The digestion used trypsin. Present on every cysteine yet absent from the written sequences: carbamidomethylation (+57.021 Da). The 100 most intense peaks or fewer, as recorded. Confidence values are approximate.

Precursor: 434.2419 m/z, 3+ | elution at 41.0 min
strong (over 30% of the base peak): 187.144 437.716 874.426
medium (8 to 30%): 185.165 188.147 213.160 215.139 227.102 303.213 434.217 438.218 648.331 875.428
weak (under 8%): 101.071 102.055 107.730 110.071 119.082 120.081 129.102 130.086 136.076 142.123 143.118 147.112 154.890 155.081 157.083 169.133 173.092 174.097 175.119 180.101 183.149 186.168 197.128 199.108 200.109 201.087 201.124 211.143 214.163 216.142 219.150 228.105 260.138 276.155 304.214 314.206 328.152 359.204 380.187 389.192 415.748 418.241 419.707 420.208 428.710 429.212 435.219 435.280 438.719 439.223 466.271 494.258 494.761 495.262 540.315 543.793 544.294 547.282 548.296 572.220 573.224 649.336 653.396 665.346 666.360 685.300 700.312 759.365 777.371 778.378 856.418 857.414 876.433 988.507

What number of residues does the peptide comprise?
Residues: 11.

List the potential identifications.
TIVLPETEDKR, probability 0.99

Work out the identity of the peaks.
187.144 [a2], 437.716 [y7^2], 874.426 [y7], 185.165 [int IV-28], 303.213 [y2], 438.218 [y7^2 isotope], 215.139 [b2], 648.331 [y5], 875.428 [y7 isotope], 213.160 [int IV], 227.102 [int PE], 188.147 [a2 isotope], 572.220 [int PETED], 777.371 [y6], 494.258 [y8^2], 428.710 [y7-18^2], 175.119 [y1], 438.719 [y7^2 2nd isotope], 199.108 [int PE-28], 494.761 [y8^2 isotope], 649.336 [y5 isotope], 304.214 [y2 isotope], 186.168 [int IV-28 isotope], 543.793 [y9^2], 778.378 [y6 isotope], 418.241 [y3], 102.055 [immonium E], 429.212 [y7-18^2 isotope], 876.433 [y7 2nd isotope], 547.282 [y4], 573.224 [int PETED isotope], 314.206 [b3], 216.142 [b2 isotope], 197.128 [b2-18], 856.418 [y7-18], 380.187 [y6-18^2], 328.152 [int PET], 700.312 [int PETEDK], 228.105 [int PE isotope], 439.223 [y7^2 3rd isotope], 759.365 [y6-18], 183.149 [int LP-28], 214.163 [int IV isotope], 544.294 [y9^2 isotope], 389.192 [y6^2], 211.143 [int LP], 495.262 [y8^2 2nd isotope], 857.414 [y7-18 isotope], 200.109 [int PE-28 isotope]

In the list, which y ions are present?
y1, y2, y3, y4, y5, y6, y7, y8 and y9.

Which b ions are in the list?
b2 and b3.